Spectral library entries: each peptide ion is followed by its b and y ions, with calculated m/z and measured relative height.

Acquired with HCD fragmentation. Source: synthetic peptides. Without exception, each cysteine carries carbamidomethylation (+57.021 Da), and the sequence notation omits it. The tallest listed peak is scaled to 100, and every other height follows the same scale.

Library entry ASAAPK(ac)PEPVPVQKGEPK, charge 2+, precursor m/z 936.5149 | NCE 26
230.114 10 b3
244.166 12 y2
301.151 12 b4
568.309 16 b6
652.864 6 y12^2+
786.443 100 y14^2+
821.962 21 y15^2+
857.480 3 y16^2+
882.504 15 y8
990.525 5 b10
1078.625 16 y10
1304.721 66 y12
1571.879 18 y14
1628.864 8 b16

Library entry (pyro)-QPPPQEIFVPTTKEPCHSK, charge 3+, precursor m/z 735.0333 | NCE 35
147.113 15 y1
209.092 100 b2
234.145 16 y2
306.145 12 b3
314.647 1 y5^2+
371.204 20 y3
443.216 4 y7^2+
493.740 6 y8^2+
531.234 8 y4
544.264 5 y9^2+
592.790 47 y10^2+
628.287 72 y5
642.324 6 y11^2+
660.299 13 b6
715.858 2 y12^2+
757.330 14 y6
772.401 3 y13^2+
773.383 3 b7
836.933 3 b15^2+
885.425 10 y7
900.951 1 y15^2+
949.477 6 y16^2+
986.472 10 y8
998.004 13 y17^2+
1087.520 8 y9
1184.573 56 y10
1283.641 7 y11
1430.710 6 y12
1543.794 2 y13
1672.836 1 y14

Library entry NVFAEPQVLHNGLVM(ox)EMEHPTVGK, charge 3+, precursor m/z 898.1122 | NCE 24
204.134 2 y2
214.119 22 b2
361.187 11 b3
432.224 5 b4
501.303 5 y5
561.267 7 b5
587.765 1 y10^2+
638.362 1 y6
847.903 2 y15^2+
898.445 100 y8
904.445 2 y16^2+
1066.535 38 y19^2+
1096.517 2 b19^2+
1131.056 9 y20^2+
1135.589 1 b10
1166.575 16 y21^2+
1174.523 2 y10
1240.109 30 y22^2+
1245.101 1 b22^2+